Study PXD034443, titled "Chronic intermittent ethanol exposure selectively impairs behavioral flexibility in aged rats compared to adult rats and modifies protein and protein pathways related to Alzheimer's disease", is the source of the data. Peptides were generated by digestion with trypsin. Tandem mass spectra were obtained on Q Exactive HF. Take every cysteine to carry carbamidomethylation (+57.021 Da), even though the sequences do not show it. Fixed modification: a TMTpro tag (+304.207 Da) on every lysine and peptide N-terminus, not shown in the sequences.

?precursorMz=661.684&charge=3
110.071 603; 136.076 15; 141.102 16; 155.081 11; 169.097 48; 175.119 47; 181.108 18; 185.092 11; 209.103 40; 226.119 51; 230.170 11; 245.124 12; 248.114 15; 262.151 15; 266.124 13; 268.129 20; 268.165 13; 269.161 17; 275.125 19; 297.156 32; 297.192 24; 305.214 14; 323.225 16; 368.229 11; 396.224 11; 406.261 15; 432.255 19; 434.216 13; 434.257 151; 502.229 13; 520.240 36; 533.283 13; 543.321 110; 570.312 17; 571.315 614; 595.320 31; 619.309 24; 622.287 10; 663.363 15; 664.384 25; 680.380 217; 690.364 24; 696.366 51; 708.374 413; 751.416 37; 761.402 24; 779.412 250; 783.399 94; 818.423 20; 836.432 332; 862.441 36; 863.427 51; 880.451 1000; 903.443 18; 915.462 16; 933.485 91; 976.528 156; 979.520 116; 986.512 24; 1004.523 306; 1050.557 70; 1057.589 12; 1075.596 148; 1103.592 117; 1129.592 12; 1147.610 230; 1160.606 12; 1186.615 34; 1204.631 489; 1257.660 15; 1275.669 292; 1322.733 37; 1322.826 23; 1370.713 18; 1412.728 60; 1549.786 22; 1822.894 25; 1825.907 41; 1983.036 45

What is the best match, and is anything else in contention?
EHHAGPAVPSTYAVSR
Confidence: almost certain

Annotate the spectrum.
880.45 -> y8 | 571.32 -> b2 | 110.07 -> imm(H) | 1204.63 -> y12 | 708.37 -> b3 | 836.43 -> b5 | 1004.52 -> b7 | 1275.67 -> y13 | 779.41 -> b4 | 1147.61 -> y11 | 680.38 -> a3 | 976.53 -> a7 | 434.26 -> b1 | 1075.60 -> a8 | 1103.59 -> b8 | 979.52 -> y9 | 543.32 -> a2 | 783.40 -> y7 | 933.49 -> b6 | 1050.56 -> y10 | 1412.73 -> y14 | 696.37 -> y6 | 863.43 -> y8-NH3 | 226.12 -> AGP internal | 169.10 -> PA internal | 175.12 -> y1 | 1983.04 -> parent | 209.10 -> HA internal | 751.42 -> a4 | 520.24 -> PSTYA internal | 862.44 -> y8-H2O | 1186.62 -> y12-H2O | 297.16 -> AGPA internal | 595.32 -> y5 | 690.36 -> b3-H2O | 619.31 -> PSTYAV internal | 986.51 -> b7-H2O | 761.40 -> b4-H2O | 1549.79 -> y15 | 818.42 -> b5-H2O | 275.13 -> HH internal | 432.26 -> y4 | 1370.71 -> b11-H2O | 181.11 -> HA-CO internal | 141.10 -> PA-CO internal | 406.26 -> a1 | 262.15 -> y2 | 1257.66 -> y13-H2O | 136.08 -> imm(Y) | 305.21 -> whole tag | 268.17 -> PAV internal | 266.12 -> HAG internal | 1129.59 -> y11-H2O | 245.12 -> y2-NH3 | 185.09 -> PS internal | 155.08 -> GP internal